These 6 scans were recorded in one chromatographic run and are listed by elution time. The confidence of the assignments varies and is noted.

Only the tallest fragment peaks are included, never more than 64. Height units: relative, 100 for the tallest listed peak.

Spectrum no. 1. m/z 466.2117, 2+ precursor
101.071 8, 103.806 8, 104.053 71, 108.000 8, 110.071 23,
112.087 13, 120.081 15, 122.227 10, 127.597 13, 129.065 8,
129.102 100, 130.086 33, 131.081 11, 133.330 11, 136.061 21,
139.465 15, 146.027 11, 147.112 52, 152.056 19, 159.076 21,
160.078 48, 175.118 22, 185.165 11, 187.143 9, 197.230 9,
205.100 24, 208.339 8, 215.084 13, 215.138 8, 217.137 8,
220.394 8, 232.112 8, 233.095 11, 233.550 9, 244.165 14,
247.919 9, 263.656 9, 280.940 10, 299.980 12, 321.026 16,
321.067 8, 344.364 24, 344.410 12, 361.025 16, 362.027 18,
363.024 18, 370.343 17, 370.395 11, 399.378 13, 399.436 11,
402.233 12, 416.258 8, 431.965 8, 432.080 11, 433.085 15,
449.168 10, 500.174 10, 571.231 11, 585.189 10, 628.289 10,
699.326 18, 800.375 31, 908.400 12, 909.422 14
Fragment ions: 147.112 [y(1) +K], 628.289 [y(6)], 699.326 [y(7) +A], 800.375 [y(8) +T], 233.095 [b(2) +MT], 585.189 [b(6)], 129.102 [y(1)-H2O], 130.086 [y(1)-NH3], 215.084 [b(2)-H2O], 205.100 [a(2)], 104.053 [imm M]
Top hit: MTAGSDSLK plus a sodium ion in place of a proton (+21.982 Da), site not determined
Match confidence: 90%

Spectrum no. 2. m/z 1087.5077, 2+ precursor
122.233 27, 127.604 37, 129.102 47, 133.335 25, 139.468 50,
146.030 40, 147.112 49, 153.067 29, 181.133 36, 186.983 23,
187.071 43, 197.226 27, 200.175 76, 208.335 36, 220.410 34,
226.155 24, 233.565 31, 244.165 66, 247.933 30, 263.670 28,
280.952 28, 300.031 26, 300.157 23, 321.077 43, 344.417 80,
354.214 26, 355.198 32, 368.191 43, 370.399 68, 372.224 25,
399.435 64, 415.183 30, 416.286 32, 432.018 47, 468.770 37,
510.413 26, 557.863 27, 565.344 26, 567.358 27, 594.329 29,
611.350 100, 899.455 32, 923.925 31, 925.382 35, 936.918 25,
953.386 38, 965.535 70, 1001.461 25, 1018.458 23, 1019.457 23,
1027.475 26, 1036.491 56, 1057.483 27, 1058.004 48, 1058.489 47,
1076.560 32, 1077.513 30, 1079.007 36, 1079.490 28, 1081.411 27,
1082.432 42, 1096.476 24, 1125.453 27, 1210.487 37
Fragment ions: 147.112 [y(1) +K], 244.165 [y(2) +P], 372.224 [y(3) +Q], 611.350 [y(6) +PAA], 965.535 [y(9) +PEK], 187.071 [b(2) +GE], 300.157 [b(3) +I], 899.455 [b(10)], 1081.411 [b(11) +E(+52.91)], 129.102 [y(1)-H2O], 226.155 [y(2)-H2O], 354.214 [y(3)-H2O], 355.198 [y(3)-NH3], 594.329 [y(6)-NH3], 1076.560 [y(10)-NH3], 1079.007 [prec-NH3 2+], 368.191 [internal PAAQ]
Top hit: GEILGGMAAVEQPEKPAAQPK + an iron(III) ion in place of three protons (+52.911 Da) (site open)
Match confidence: 40%

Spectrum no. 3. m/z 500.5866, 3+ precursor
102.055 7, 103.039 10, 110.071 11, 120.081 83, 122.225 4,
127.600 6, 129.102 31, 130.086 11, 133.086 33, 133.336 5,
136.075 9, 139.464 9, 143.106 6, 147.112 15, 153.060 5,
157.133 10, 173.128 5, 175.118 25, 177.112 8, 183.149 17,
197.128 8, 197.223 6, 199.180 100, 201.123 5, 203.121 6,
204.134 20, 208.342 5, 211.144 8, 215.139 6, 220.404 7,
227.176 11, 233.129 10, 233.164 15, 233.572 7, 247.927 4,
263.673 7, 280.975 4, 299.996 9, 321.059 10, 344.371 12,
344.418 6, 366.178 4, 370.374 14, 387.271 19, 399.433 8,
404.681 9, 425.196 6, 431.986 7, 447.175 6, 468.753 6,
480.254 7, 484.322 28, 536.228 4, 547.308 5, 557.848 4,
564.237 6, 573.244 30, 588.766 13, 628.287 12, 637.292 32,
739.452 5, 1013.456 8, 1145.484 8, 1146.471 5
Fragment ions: 147.112 [y(1) +K], 204.134 [y(2) +G], 480.254 [y(4) +FE], 1013.456 [y(9)], 588.766 [y(10) 2+ +Y], 637.292 [y(11) 2+ +P], 425.196 [y(11) 3+], 227.176 [b(2) +LL], 129.102 [y(1)-H2O], 130.086 [y(1)-NH3], 628.287 [y(11)-H2O 2+], 199.180 [a(2)], 102.055 [imm E], 120.081 [imm F], 136.075 [imm Y]
Top hit: LLPYGEPIVFEGK + a calcium ion in place of two protons (+37.947 Da) (site open)
Match confidence: 90%

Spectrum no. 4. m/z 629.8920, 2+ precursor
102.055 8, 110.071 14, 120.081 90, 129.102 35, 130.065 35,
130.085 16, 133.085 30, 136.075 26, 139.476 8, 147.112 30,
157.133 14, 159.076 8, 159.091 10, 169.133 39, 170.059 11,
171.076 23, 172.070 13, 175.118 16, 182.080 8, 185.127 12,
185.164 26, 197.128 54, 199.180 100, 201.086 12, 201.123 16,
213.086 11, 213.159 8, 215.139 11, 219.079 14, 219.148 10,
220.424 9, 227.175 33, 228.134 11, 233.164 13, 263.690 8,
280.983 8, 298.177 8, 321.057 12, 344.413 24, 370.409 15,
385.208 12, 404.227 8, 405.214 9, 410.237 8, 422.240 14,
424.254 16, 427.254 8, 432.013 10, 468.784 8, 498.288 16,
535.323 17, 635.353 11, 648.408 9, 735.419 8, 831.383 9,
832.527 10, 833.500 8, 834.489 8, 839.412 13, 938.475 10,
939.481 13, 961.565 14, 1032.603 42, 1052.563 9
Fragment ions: 147.112 [y(1) +K], 422.240 [y(3) +QF], 535.323 [y(4) +I], 648.408 [y(5) +L], 832.527 [y(7) +AL], 961.565 [y(8) +E], 1032.603 [y(9) +A], 227.175 [b(2) +II], 427.254 [b(4) +AE], 498.288 [b(5) +A], 129.102 [y(1)-H2O], 130.085 [y(1)-NH3], 404.227 [y(3)-H2O], 405.214 [y(3)-NH3], 199.180 [a(2)], 385.208 [internal IAEA], 102.055 [imm E], 120.081 [imm F]
Top hit: IIAEALLIQFK
Match confidence: 99%
Mods: none; Precursor error: -0.2 ppm; Intensity explained: 41%; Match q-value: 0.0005; Order taken from the database: Q9-F10

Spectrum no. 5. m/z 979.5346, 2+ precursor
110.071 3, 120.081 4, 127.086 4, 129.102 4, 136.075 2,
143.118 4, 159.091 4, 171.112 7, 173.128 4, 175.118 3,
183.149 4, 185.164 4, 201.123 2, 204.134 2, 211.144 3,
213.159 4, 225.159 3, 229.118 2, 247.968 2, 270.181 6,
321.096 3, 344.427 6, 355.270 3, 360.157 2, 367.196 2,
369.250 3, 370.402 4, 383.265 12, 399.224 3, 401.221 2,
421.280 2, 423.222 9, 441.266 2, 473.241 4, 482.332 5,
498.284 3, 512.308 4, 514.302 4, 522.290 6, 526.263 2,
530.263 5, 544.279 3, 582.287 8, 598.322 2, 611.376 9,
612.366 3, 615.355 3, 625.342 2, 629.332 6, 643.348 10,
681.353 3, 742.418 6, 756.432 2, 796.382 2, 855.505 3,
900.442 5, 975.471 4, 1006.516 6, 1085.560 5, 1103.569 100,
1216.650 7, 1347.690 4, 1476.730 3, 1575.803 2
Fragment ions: 204.134 [y(2) +GK], 367.196 [y(3) +Y], 582.287 [y(5) +SQ], 681.353 [y(6) +V], 796.382 [y(7) +D], 1006.516 [y(9) +PI], 1103.569 [y(10) +P], 1216.650 [y(11) +L], 1347.690 [y(12) +M], 1476.730 [y(13) +E], 1575.803 [y(14) +V], 171.112 [b(2) +GL], 270.181 [b(3) +V], 383.265 [b(4) +I], 482.332 [b(5) +V], 611.376 [b(6) +E], 742.418 [b(7) +M], 855.505 [b(8) +L], 129.102 [y(1)-H2O], 1085.560 [y(10)-H2O], 143.118 [a(2)], 355.270 [a(4)], 183.149 [internal LP-CO], 185.164 [internal LV-CO], 201.123 [internal VE-CO], 211.144 [internal LP], 213.159 [internal LV], 229.118 [internal VE], 360.157 [internal VEM], 421.280 [internal LPPI], 423.222 [internal PPID], 441.266 [internal VIVE], 473.241 [internal IVEM], 522.290 [internal PPIDV], 136.075 [imm Y]
Top hit: GLVIVEMLPPIDVSQYGK
Match confidence: 99%
Mods: none; Precursor error: -2.4 ppm; Intensity explained: 70%; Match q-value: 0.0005; Order taken from the database: G1-L2, P10-I11, S14-Q15, G17-K18

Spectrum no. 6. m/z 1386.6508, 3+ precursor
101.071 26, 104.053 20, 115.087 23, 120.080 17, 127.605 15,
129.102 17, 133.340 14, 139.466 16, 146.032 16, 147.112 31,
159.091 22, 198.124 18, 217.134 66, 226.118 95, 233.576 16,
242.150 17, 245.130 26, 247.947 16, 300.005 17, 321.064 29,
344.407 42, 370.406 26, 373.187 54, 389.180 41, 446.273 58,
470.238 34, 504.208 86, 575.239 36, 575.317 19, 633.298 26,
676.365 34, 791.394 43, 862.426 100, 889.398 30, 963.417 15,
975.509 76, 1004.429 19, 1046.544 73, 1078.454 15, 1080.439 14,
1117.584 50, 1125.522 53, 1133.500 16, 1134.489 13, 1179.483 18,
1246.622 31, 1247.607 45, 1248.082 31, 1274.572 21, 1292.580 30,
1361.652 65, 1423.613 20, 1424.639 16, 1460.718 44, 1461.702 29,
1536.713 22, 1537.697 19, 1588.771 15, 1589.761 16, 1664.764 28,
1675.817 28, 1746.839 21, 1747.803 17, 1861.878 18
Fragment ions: 147.112 [y(1) +K], 446.273 [y(3) +WL], 575.317 [y(4) +E], 676.365 [y(5) +T], 791.394 [y(6) +D], 862.426 [y(7) +A], 975.509 [y(8) +L], 1046.544 [y(9) +A], 1117.584 [y(10) +A], 1246.622 [y(11) +E], 1361.652 [y(12) +D], 1460.718 [y(13) +V], 1588.771 [y(14) +Q], 1675.817 [y(15) +S], 1746.839 [y(16) +A], 1861.878 [y(17) +D], 1125.522 [y(20) 2+ +PQY], 1247.607 [y(22) 2+ +PF], 963.417 [b(7)], 1078.454 [b(8) +D], 1179.483 [b(9) +T], 1292.580 [b(10) +I], 1423.613 [b(11) +M], 1536.713 [b(12) +L], 1664.764 [b(13) +Q], 129.102 [y(1)-H2O], 1589.761 [y(28)-NH3 2+], 1274.572 [b(10)-H2O], 198.124 [internal QP-CO], 217.134 [internal IM-CO], 226.118 [internal QP], 242.150 [internal LQ], 245.130 [internal IM], 373.187 [internal MLQ], 389.180 [internal PQY], 470.238 [internal MLQP], 504.208 [internal PQYD], 575.239 [internal PQYDA], 633.298 [internal PFPQY], 101.071 [imm Q], 104.053 [imm M], 120.080 [imm F], 159.091 [imm W]
Top hit: VLC(+305.07)GITADTIMLQPFPQYDASQVDEAALADTEWLK
Match confidence: 60%

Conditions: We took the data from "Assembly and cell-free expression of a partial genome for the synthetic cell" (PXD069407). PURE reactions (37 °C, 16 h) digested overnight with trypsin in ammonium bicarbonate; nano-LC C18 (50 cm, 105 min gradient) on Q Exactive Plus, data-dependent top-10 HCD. Experimental condition: material: cell-free expression reaction (PURE system); time: 16 h at 37 °C; extract: tryptic digest. The protease used was trypsin.